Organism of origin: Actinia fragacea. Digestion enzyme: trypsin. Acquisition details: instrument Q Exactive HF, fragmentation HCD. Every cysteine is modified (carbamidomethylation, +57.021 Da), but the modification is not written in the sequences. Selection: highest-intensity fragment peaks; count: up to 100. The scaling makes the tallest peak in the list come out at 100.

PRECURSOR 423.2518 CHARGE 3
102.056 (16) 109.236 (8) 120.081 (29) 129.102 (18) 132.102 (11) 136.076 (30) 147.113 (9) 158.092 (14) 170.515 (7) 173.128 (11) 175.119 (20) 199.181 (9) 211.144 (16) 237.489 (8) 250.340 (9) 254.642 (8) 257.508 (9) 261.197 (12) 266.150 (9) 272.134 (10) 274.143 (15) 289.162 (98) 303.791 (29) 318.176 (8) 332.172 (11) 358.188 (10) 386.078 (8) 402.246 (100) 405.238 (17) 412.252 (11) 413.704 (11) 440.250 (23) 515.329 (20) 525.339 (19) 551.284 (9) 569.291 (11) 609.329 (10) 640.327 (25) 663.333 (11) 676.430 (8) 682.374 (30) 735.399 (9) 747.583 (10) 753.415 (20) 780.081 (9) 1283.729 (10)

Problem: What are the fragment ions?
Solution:
- 402.246: y4
- 289.162: y3
- 682.374: b7
- 440.250: b5
- 175.119: y1
- 515.329: y5
- 753.415: b8
- 211.144: b2
- 102.056: E immonium
- 158.092: y1-NH3
- 412.252: a5
- 569.291: int(PTAGLE)
- 272.134: y3-NH3
- 735.399: b8-H2O

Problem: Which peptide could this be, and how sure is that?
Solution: {"IPTAGLEALIGGR": "very strong"}

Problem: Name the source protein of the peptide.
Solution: Uncharacterized protein LOC116306272 (LOC116306272, A0A6P8IXM4, Actinia tenebrosa), residues 178 to 190.

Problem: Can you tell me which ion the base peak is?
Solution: Ion: y4. m/z: 402.246. Corresponds to the last 4 residues (IGGR), charge 1+.

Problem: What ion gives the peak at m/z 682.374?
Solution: The signal at m/z 682.374 corresponds to b7, namely the first 7 residues (IPTAGLE), charge 1+.